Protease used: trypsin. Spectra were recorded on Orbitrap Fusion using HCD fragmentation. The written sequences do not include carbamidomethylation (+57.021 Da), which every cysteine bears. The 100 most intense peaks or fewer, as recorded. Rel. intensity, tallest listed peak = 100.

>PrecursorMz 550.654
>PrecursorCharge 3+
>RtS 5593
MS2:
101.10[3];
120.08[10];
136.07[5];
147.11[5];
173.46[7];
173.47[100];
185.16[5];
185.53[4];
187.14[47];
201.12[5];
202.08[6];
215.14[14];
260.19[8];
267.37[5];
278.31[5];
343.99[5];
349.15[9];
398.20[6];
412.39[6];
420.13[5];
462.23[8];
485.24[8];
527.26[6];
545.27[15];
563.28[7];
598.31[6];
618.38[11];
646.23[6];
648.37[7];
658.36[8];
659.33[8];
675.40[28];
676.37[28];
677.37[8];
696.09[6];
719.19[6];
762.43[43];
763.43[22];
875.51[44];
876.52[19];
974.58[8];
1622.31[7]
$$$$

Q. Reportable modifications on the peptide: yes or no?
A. None.

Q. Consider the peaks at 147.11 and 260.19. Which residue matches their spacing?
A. The peaks are 113.08 apart, matching leucine or isoleucine (L/I) with residue mass 113.08.

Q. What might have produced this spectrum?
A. TLFSNIVLSGGSTLLK
Conf.: firm, 99%

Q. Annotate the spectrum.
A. 120.08 -> immonium F; 147.11 -> y1; 187.14 -> y3^2; 201.12 -> int LS; 202.08 -> int SN; 215.14 -> b2; 260.19 -> y2; 349.15 -> int FSN; 462.23 -> int LFSN; 545.27 -> b5-18; 563.28 -> b5; 618.38 -> y6; 648.37 -> a6; 658.36 -> b6-18; 659.33 -> b6-17; 675.40 -> y7; 676.37 -> b6; 677.37 -> b6 13C; 762.43 -> y8; 763.43 -> y8 13C; 875.51 -> y9; 876.52 -> y9 13C; 974.58 -> y10

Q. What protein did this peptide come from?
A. Beta-centractin (H4Q32_022043, A0ABQ8MAB1), residues 292 to 307; the same sequence is also encoded elsewhere (other genes: 1).

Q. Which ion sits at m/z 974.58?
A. m/z 974.58 is y10: the last 10 residues (VLSGGSTLLK), charge 1+.

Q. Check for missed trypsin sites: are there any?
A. No missed cleavages.

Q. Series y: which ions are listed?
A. y1, y2, y3, y6, y7, y8, y9 and y10.